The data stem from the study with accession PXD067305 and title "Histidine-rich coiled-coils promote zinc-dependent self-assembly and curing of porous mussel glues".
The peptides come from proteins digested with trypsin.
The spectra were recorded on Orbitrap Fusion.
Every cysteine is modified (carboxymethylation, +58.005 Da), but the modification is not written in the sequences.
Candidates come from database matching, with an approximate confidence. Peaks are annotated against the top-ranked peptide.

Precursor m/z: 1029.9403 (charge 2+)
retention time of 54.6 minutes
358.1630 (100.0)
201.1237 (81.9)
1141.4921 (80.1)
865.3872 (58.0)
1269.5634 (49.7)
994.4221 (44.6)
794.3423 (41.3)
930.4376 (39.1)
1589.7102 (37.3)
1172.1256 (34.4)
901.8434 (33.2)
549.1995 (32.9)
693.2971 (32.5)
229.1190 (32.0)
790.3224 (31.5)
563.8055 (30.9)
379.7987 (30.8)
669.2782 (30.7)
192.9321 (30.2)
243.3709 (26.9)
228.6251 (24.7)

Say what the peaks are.
201.1237 a_2
229.1190 b_2
358.1630 b_3
693.2971 y_5
790.3224 b_7
794.3423 y_6
865.3872 y_7
994.4221 y_8
1141.4921 y_9
1269.5634 y_10

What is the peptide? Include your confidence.
* DLELSCAQFEATEQNM(+15.99)R, probability 99%

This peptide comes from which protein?
Paramyosin (MEDL_24660, A0A8S3RM96), residues 103 to 119.

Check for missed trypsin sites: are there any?
None were missed.

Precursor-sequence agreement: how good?
Using the theoretical m/z of 1029.9408, one obtains an error of -0.5 ppm.